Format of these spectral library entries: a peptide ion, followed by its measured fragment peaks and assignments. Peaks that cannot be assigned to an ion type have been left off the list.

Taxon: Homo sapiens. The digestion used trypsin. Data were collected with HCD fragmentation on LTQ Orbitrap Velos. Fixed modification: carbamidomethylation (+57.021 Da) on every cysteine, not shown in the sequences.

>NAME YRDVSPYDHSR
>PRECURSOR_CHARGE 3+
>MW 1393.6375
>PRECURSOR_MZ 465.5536
mz | intensity | label
:-: | :-: | :-:
110.071 | 861 | immonium H
136.075 | 999 | immonium Y
175.118 | 662 | y(1)
262.150 | 395 | y(2)
399.210 | 583 | y(3)
435.196 | 195 | b(3)
514.235 | 370 | y(4)
534.265 | 231 | b(4)
593.302 | 196 | a(5)
603.285 | 331 | b(5)-H2O
621.298 | 886 | b(5)
677.298 | 305 | y(5)
774.348 | 169 | y(6)
Match confidence: secure, 99%

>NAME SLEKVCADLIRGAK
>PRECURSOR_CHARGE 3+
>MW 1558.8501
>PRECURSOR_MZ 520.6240
mz | intensity | label
:-: | :-: | :-:
102.055 | 59 | immonium E
129.102 | 796 | y(1)-H2O
130.086 | 159 | y(1)-NH3
147.112 | 131 | y(1)
173.128 | 999 | a(2)
201.122 | 187 | b(2)
258.145 | 55 | y(3)-NH3
339.200 | 43 | internal EKV-H2O
357.211 | 64 | internal EKV
500.245 | 75 | b(9)-NH3²⁺
544.356 | 91 | y(5)
657.439 | 94 | y(6)
843.501 | 99 | y(8)
903.421 | 36 | b(8)
1003.533 | 174 | y(9)
1102.601 | 71 | y(10)
Match confidence: secure, 99%

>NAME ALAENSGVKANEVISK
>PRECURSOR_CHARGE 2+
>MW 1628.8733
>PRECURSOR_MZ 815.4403
mz | intensity | label
:-: | :-: | :-:
129.102 | 285 | y(1)-H2O
130.086 | 119 | y(1)-NH3
147.112 | 315 | y(1)
157.133 | 316 | a(2)
185.128 | 533 | b(2)
201.086 | 216 | internal AE
234.144 | 999 | y(2)
256.164 | 259 | b(3)
315.128 | 131 | internal AEN
347.227 | 298 | y(3)
760.417 | 184 | y(7)
888.513 | 262 | y(8)
1044.603 | 157 | y(10)
1131.631 | 190 | y(11)
1184.586 | 136 | b(12)
1245.672 | 187 | y(12)
1396.735 | 132 | b(14)
Match confidence: secure, 99%

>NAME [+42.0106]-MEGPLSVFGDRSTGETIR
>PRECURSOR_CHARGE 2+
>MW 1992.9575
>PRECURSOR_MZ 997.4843
mz | intensity | label
:-: | :-: | :-:
102.055 | 52 | immonium E
112.087 | 76 | immonium R-NH3
120.081 | 80 | immonium F
146.063 | 52 | a(1)
155.081 | 35 | internal GP
157.108 | 41 | y(1)-H2O
158.092 | 44 | y(1)-NH3
174.058 | 92 | b(1)
175.118 | 999 | y(1)
183.148 | 66 | internal PL-CO
187.071 | 66 | internal EG
211.143 | 50 | internal PL
215.138 | 58 | internal TI
266.112 | 38 | internal EGP-H2O
268.164 | 51 | internal GPL
271.176 | 67 | y(2)-NH3
280.165 | 86 | internal PLS-H2O
284.122 | 56 | internal EGP
288.202 | 102 | y(2)
298.175 | 44 | internal PLS
303.099 | 103 | b(2)
355.194 | 36 | internal GPLS
360.120 | 350 | b(3)
372.221 | 54 | y(3)-NH3
389.249 | 442 | y(3)
397.208 | 49 | internal EGPL
457.173 | 207 | b(4)
542.262 | 110 | a(5)
570.256 | 177 | b(5)
575.311 | 107 | y(5)
639.276 | 127 | b(6)-H2O
657.289 | 119 | b(6)
658.352 | 36 | y(6)-H2O
676.361 | 82 | y(6)
712.853 | 47 | y(13)²⁺
738.345 | 122 | b(7)-H2O
763.390 | 247 | y(7)
809.412 | 53 | y(15)-NH3²⁺
817.922 | 42 | y(15)²⁺
837.434 | 43 | y(16)-H2O²⁺
846.436 | 848 | y(16)²⁺
902.464 | 45 | y(8)-NH3
919.495 | 256 | y(8)
988.477 | 345 | precursor-H2O²⁺
1074.508 | 322 | y(10)-NH3
1203.578 | 45 | a(11)
1221.581 | 556 | y(11)-NH3
1231.576 | 100 | b(11)
1320.653 | 255 | y(12)-NH3
1407.678 | 275 | y(13)-NH3
1605.714 | 265 | b(15)
1706.759 | 95 | b(16)
1791.845 | 100 | a(17)
1819.842 | 246 | b(17)
Match confidence: secure, 99%

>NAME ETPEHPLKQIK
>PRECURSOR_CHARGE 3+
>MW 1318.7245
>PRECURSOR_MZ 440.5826
mz | intensity | label
:-: | :-: | :-:
101.071 | 183 | immonium Q
102.055 | 322 | a(1)
110.071 | 879 | immonium H
129.102 | 999 | y(1)-H2O
130.086 | 184 | y(1)-NH3
147.113 | 301 | y(1)
203.102 | 162 | a(2)
213.086 | 180 | b(2)-H2O
231.097 | 86 | b(2)
260.196 | 73 | y(2)
363.746 | 89 | y(6)²⁺
364.160 | 260 | internal PEH
370.244 | 103 | y(3)-H2O
388.253 | 72 | y(3)
432.275 | 103 | y(7)²⁺
467.296 | 87 | internal PLKQ
516.350 | 165 | y(4)
545.326 | 68 | y(9)²⁺
574.296 | 41 | internal PEHPL
580.379 | 67 | internal PLKQI
629.437 | 64 | y(5)
702.389 | 48 | internal PEHPLK
726.485 | 524 | y(6)
863.545 | 63 | y(7)
Match confidence: secure, 99%